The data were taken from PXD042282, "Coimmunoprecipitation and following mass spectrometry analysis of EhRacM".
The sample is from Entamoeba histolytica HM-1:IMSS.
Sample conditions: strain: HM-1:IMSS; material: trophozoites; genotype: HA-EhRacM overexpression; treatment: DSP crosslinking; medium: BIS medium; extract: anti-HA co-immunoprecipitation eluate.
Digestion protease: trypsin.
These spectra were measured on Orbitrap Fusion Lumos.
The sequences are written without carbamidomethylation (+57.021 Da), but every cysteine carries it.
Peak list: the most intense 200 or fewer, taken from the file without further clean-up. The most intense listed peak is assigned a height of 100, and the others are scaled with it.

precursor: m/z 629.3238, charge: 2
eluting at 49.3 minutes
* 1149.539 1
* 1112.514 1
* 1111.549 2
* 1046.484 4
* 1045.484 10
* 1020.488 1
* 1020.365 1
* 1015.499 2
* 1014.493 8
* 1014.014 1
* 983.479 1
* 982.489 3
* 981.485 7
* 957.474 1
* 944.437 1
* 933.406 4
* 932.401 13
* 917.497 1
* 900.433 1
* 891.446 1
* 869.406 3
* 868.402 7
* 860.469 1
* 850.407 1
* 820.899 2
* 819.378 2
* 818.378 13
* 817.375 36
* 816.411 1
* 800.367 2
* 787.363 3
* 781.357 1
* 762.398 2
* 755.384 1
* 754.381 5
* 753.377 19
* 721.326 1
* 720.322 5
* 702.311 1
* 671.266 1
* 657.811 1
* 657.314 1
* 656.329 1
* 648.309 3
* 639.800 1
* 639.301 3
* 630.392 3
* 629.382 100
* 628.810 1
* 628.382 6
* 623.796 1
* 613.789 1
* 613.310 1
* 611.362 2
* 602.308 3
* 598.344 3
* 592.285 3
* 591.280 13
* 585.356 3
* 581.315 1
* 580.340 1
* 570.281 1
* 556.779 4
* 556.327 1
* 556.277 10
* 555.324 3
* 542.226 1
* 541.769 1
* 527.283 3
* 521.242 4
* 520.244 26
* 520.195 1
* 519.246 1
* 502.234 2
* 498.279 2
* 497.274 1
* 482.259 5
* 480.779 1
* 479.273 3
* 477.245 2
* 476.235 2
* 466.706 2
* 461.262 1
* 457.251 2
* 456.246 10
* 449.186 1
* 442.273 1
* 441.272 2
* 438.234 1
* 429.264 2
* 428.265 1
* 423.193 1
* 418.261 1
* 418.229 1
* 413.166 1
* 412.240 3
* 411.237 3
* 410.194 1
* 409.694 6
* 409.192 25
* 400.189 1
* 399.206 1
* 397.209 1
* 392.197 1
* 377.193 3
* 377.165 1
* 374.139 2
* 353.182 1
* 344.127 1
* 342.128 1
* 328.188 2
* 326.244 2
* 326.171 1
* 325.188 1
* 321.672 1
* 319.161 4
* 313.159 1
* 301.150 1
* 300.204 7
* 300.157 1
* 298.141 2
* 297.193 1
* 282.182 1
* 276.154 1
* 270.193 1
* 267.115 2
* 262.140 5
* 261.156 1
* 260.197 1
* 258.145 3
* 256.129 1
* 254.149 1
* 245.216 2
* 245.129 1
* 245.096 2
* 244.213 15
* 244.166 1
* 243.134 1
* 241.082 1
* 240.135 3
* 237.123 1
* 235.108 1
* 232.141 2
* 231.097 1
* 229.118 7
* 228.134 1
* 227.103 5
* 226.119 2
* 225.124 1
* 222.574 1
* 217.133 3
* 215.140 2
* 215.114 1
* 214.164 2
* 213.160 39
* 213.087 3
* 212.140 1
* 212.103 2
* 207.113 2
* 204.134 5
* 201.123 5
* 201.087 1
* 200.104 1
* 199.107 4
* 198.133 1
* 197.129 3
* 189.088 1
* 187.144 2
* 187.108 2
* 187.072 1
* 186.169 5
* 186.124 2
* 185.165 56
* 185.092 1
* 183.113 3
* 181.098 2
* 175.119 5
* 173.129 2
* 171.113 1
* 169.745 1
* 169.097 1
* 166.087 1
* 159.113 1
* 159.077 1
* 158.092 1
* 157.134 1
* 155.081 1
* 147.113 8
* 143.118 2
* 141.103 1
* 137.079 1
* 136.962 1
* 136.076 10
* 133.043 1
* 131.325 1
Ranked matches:
1) LVIDPEAPM(+15.99)EK, 0.99
Formula: C55H92N12O19S | Monoisotopic mass: 1256.6322 Da | Bond coverage: 9 of 10 | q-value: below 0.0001 | Protein match: Shwachman-Bodian-Diamond family protein (EHI_151360, C4LSH8) | Organism: Entamoeba histolytica | Measured neutral mass: 1256.633 Da | Residues the ladder does not order: L1-V2
Annotated peaks: 147.113: y_1+, 276.154: y_2+, 423.193: y_3+, 520.244: y_4+, 591.280: y_5+, 720.322: y_6+, 817.375: y_7+, 409.192: y_7++, 932.401: y_8+, 466.706: y_8++, 1045.484: y_9+, 213.160: b_2+, 326.244: b_3+, 441.272: b_4+, 258.145: y_2-H2O+, 456.246: y_4-CH4SO+, 502.234: y_4-H2O+, 527.283: y_5-CH4SO+, 656.329: y_6-CH4SO+, 702.311: y_6-H2O+, 753.377: y_7-CH4SO+, 377.193: y_7-CH4SO++, 400.189: y_7-H2O++, 868.402: y_8-CH4SO+, 981.485: y_9-CH4SO+, 185.165: a_2+, 141.103: internal-AP-CO, 169.097: internal-AP, 185.092: internal-DP-CO, 199.107: internal-PE-CO, 201.087: internal-EA, 201.123: internal-ID-CO, 213.087: internal-DP, 227.103: internal-PE, 229.118: internal-ID, 245.096: internal-PM(+15.99), 298.141: internal-PEA, 326.171: internal-IDP, 328.188: internal-VID, 342.128: internal-DPE, 374.139: internal-PM(+15.99)E, 413.166: internal-DPEA, 542.226: internal-PEAPM(+15.99), 671.266: internal-PEAPM(+15.99)E, 186.169: a_2+ M+1, 214.164: b_2+ M+1, 409.694: y_7++ M+1, 410.194: y_7++ M+2, 442.273: b_4+ M+1, 457.251: y_4-CH4SO+ M+1, 592.285: y_5+ M+1, 721.326: y_6+ M+1, 754.381: y_7-CH4SO+ M+1, 755.384: y_7-CH4SO+ M+2, 818.378: y_7+ M+1, 819.378: y_7+ M+2, 869.406: y_8-CH4SO+ M+1, 933.406: y_8+ M+1, 982.489: y_9-CH4SO+ M+1, 1046.484: y_9+ M+1